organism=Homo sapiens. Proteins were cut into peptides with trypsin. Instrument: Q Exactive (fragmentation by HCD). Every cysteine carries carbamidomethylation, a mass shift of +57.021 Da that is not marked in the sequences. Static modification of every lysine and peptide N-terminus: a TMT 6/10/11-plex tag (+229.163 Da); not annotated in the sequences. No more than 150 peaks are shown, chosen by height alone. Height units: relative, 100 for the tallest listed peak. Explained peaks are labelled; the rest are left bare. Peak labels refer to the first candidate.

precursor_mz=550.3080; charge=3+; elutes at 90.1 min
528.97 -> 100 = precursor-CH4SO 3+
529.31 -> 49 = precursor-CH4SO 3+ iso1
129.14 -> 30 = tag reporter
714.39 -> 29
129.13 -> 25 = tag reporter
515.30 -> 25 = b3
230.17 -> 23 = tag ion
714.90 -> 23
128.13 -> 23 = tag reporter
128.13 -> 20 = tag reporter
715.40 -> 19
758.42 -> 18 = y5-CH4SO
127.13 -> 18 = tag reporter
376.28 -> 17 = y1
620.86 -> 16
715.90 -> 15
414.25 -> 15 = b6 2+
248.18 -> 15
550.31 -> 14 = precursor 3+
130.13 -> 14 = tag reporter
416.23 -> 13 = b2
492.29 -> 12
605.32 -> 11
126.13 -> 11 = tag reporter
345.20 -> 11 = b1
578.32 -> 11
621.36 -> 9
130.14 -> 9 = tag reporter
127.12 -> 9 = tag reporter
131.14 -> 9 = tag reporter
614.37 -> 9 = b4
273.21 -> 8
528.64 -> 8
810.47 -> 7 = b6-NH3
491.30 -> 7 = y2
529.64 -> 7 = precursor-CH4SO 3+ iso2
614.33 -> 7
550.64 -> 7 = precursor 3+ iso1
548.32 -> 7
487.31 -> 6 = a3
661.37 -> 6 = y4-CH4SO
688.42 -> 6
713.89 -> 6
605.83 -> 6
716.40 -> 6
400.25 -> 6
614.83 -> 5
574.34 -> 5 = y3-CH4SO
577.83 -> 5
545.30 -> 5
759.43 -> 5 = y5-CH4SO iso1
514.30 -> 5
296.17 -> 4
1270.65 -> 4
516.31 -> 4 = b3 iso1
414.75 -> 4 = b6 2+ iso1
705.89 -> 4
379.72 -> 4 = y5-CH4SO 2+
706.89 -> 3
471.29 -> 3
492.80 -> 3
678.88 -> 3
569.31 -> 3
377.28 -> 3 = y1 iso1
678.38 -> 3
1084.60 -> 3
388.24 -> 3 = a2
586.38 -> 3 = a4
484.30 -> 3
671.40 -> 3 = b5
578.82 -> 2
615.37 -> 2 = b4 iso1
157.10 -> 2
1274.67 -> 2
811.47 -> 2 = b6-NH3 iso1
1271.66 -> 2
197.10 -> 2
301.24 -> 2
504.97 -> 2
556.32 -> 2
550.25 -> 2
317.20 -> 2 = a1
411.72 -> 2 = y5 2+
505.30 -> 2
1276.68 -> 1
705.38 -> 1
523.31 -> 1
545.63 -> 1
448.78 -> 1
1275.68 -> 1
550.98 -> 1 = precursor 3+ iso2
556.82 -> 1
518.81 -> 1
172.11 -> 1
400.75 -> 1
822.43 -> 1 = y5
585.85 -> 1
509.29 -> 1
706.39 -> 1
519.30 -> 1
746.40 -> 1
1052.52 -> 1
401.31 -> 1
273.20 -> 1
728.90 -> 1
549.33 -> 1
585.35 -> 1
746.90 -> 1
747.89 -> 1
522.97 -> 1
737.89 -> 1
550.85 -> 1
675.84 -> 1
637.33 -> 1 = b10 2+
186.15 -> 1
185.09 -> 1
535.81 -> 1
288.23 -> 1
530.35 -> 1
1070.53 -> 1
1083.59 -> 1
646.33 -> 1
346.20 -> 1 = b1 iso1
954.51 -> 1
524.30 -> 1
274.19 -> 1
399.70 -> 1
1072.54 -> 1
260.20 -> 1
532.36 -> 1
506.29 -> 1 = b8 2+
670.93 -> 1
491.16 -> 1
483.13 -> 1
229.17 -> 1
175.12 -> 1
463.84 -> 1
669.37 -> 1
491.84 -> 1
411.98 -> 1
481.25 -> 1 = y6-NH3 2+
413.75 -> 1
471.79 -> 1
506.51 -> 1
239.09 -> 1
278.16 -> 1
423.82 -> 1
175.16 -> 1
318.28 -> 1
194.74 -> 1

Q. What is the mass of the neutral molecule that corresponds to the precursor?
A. Taking the proton mass 1.00728 off the m/z and then multiplying by 3 gives 1647.902 Da.

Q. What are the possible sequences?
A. DAVVGRPSM[Oxidation]DK
How sure: 99%
Other contenders: none

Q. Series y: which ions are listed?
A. y1, y2 and y5.

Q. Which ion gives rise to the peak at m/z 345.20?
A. Assignment for m/z 345.20: b1, i.e. the first residue (D), charge 1+.

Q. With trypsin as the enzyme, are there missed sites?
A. The peptide contains none.